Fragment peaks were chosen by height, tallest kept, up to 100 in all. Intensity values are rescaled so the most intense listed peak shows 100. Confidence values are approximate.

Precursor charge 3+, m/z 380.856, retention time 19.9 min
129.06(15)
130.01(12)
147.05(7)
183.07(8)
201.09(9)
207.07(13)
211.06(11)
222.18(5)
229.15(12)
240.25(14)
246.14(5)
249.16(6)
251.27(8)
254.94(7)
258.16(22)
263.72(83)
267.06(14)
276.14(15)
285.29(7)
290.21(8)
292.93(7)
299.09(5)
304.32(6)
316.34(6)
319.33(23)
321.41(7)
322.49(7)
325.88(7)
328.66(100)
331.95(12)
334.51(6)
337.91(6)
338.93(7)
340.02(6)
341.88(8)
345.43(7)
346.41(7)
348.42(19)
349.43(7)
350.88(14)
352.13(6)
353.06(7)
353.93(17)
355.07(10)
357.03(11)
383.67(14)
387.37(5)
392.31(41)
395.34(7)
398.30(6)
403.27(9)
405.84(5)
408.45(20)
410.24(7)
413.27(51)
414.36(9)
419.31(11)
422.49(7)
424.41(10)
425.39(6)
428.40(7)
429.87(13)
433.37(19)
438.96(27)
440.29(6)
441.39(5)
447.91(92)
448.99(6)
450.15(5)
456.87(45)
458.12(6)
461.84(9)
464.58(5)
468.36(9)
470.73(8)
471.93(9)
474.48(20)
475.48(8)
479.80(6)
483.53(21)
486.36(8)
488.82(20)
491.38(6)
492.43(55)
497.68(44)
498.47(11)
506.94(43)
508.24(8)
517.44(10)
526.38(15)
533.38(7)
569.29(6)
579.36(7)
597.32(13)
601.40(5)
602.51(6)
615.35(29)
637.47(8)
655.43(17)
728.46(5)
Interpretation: (+27.99)-EAEKELHEK
Conf.: 90%
PTMs: formylation on the N-terminus
Intensity explained: 39%
Bond coverage: 8 of 8
Residues the ladder does not order: none
Assigned peaks:
276.14: y2
413.27: y3
526.38: y4
263.72: y4^2+
655.43: y5
392.31: y6^2+
456.87: y7^2+
492.43: y8^2+
229.15: b2
486.36: b4
615.35: b5
728.46: b6
433.37: b7^2+
497.68: b8^2+
597.32: b5-H2O
424.41: b7-H2O^2+
328.66: y5^2+ or y8^3+
414.36: y3 M+1

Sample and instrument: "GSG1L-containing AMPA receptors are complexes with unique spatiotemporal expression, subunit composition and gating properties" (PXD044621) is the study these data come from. organism=Rattus norvegicus. The study characterises AMPA receptor complexes containing the auxiliary subunit GSG1L in rat brain. GSG1L-containing complexes were affinity purified from solubilized brain membranes of wild-type rats with three anti-GSG1L antibodies, with GSG1L knockout brain as negative control, and co-purified proteins were quantified by LC-MS/MS. Conditions of this sample: material: brain membranes; extract: affinity purified protein complexes, in-gel tryptic digest. Digest: trypsin. Tandem mass spectra were obtained on LTQ Orbitrap Elite. MS2 resolution: low (0.5 m/z tolerance).